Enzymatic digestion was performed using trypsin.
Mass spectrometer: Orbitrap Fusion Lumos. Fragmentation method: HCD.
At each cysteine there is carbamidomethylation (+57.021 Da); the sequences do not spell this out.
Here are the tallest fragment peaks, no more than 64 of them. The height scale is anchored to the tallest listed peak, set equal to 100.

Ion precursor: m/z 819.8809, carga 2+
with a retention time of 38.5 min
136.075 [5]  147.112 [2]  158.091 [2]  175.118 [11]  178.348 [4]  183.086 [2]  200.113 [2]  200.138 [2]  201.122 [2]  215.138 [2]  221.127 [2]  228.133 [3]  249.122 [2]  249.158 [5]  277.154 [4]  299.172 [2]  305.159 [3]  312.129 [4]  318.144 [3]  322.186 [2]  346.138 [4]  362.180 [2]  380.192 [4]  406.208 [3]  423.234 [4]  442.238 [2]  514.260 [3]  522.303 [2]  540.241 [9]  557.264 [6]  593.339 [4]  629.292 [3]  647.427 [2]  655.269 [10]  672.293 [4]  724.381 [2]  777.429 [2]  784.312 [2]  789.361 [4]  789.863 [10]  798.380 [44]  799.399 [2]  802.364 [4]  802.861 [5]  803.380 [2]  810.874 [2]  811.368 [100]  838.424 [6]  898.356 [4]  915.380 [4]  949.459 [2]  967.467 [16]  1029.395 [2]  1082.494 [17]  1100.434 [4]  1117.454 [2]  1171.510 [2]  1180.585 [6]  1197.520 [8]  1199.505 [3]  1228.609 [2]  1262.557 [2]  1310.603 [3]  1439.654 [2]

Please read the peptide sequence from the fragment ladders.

From precursor m/z 819.8809 and charge 2+, the neutral mass comes to 1637.747 Da.

Starting from water plus a proton (19.018), the y series reads from the C-terminus:
y1 175.118: +156.100 = R
y2 322.186: +147.068 = F
y3 423.234: +101.048 = T
y4 522.303: +99.069 = V
y5 593.339: +71.036 = A
y6 724.381: +131.042 = M
y7 838.424: +114.043 = N
y8 967.467: +129.043 = E
y9 1082.494: +115.027 = D
y10 1197.520: +115.026 = D
y11 1310.603: +113.083 = L/I
y12 1439.654: +129.051 = E
From the last y ion to the intact peptide (MH+): 199.10 = a gap that may be A + Q (this step gives no order)

The b series goes from the N-terminus, and its starting value is a proton (1.007):
b(n) 200.113: +199.106 = a gap that may be A + Q (this step gives no order)
b(n) 442.238: +242.125 = a gap that may be E + L/I, or K + N (this step gives no order)
b(n) 557.264: +115.026 = D
b(n) 672.293: +115.029 = D
b(n) 915.380: +243.087 = a gap that may be D + Q, or E + N, or G + W (this step gives no order)
b(n) 1117.454: +202.074 = a gap that may be A + M, or D + S (this step gives no order)

Putting the steps together: [199.106]ELDDENMAVTFR. This is not a full sequence. Any L could be I.

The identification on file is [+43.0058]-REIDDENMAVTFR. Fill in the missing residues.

[+43.0058]-R weighs 199.107, for the gap of 199.106.
Calculated mass 1637.747 Da; observed 1637.747 Da.

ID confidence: very likely, 90%
Ions assigned: [(175.12, "y1"), (322.19, "y2"), (423.23, "y3"), (522.30, "y4"), (593.34, "y5"), (724.38, "y6"), (838.42, "y7"), (967.47, "y8"), (1082.49, "y9"), (1197.52, "y10"), (1310.60, "y11"), (1439.65, "y12"), (200.11, "b1"), (442.24, "b3"), (557.26, "b4"), (672.29, "b5"), (915.38, "b7"), (1117.45, "b9"), (158.09, "y1-17"), (305.16, "y2-17"), (406.21, "y3-17"), (949.46, "y8-18"), (312.13, "b2-17"), (540.24, "b4-17"), (655.27, "b5-17"), (784.31, "b6-17"), (898.36, "b7-17"), (1029.40, "b8-17"), (1100.43, "b9-17"), (1199.51, "b10-17"), (810.87, "prec-18(2+)"), (811.37, "prec-17(2+)"), (201.12, "VT internal"), (221.13, "TF-28 internal"), (249.12, "TF internal")]